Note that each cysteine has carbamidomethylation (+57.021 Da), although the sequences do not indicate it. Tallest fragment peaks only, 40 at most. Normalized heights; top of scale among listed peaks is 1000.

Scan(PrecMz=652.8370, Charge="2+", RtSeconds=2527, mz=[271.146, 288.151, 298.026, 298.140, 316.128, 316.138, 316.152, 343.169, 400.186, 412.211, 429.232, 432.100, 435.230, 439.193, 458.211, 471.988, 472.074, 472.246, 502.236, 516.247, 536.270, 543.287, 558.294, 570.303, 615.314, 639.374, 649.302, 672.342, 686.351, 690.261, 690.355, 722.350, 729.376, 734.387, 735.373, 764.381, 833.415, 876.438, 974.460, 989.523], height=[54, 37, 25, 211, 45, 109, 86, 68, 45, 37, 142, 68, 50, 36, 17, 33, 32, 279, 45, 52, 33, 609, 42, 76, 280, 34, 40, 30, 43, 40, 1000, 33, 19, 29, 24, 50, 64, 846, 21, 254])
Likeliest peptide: DSILWFAPAER
ID confidence: very strong
Formula: C61H89N15O17
Error: +2.6 ppm
Matched intensity: 76%
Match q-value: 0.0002
Observed mass: 1303.659 Da
Residues whose order the peaks leave open: D1-I3, P8-R11
Fragment ions: 288.151 [a3], 298.140 [b3-H2O], 316.152 [b3], 429.232 [b4], 472.246 [y4], 543.287 [y5], 615.314 [b5], 672.342 [y6-H2O], 690.355 [y6], 833.415 [b7], 876.438 [y7], 989.523 [y8]

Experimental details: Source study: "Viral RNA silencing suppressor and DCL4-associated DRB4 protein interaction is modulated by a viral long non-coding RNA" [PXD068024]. Source organism: Nicotiana benthamiana. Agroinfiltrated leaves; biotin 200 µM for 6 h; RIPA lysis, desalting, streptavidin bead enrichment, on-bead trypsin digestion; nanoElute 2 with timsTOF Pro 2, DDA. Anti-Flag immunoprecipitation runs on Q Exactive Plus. Sample conditions: material: leaf; treatment: TurboID-EYFP-p14 (bait); extract: streptavidin enrichment of biotinylated proteins; dose: 200 µM biotin; time: 40 h post-infiltration plus 6 h biotin; method: timsTOF Pro 2, DDA. The proteins underwent trypsin digestion.